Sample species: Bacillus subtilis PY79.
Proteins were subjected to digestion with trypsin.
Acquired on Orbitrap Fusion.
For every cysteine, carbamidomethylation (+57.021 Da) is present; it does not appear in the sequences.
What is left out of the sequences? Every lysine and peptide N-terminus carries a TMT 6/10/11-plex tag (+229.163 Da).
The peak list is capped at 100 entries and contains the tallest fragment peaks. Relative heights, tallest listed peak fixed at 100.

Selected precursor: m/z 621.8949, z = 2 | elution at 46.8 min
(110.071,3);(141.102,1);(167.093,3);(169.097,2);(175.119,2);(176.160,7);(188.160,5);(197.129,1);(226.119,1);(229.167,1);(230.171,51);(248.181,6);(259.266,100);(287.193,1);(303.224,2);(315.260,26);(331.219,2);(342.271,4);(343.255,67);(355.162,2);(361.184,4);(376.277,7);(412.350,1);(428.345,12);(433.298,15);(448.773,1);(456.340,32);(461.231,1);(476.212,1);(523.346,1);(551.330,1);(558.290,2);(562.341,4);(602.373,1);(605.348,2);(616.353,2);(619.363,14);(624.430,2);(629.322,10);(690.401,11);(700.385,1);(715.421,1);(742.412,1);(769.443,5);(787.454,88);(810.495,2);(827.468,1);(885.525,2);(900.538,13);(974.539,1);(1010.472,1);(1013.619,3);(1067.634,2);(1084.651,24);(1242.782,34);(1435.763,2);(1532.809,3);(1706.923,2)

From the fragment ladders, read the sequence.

At charge 2+, a precursor m/z of 621.8949 gives a neutral mass of 1241.775 Da.

We read the y series from the C-terminus, starting from water plus a proton (19.018):
y1 376.277: +357.259 = K(+229.16)
y2 433.298: +57.021 = G
y3 562.341: +129.043 = E
y4 619.363: +57.022 = G
y5 690.401: +71.038 = A
y6 787.454: +97.053 = P
y7 900.538: +113.084 = L/I
MH+ - last y ion: 342.24 = L/I with the terminal +229.16

Start at 1.007 (a proton) and follow the b series from the N-terminus:
b1 343.255: +342.248 = L/I with the terminal +229.16
b2 456.340: +113.085 = L/I
b4 624.430: +168.090 = a gap that may be A + P (this step gives no order)
b? 810.495: +186.065 = a gap that may be W, or A + D, or E + G (this step gives no order)
Last b -> MH+ - H2O (whole peptide): 414.28 = a gap that may be G + K(+229.16) (this step gives no order)

We match the spectrum to LIPAGEGK, calculated mass 1241.775 Da. Telling L from I takes more than these masses.

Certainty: 99%
Annotated peaks: 376.277 is y1, 433.298 is y2, 562.341 is y3, 619.363 is y4, 690.401 is y5, 787.454 is y6, 900.538 is y7, 343.255 is b1, 456.340 is b2, 624.430 is b4, 810.495 is b6, 769.443 is y6-18, 315.260 is a1, 428.345 is a2, 1242.782 is p, 141.102 is internal PA-28, 169.097 is internal PA, 226.119 is internal PAG, 355.162 is internal PAGE, 230.171 is tag ion
Probable second peptide in the scan: TTPSVVAFKDGER (3+), giving 175.119 is y1, 361.184 is y3, 476.212 is y4, 616.353 is b4, 715.421 is b5, 885.525 is b7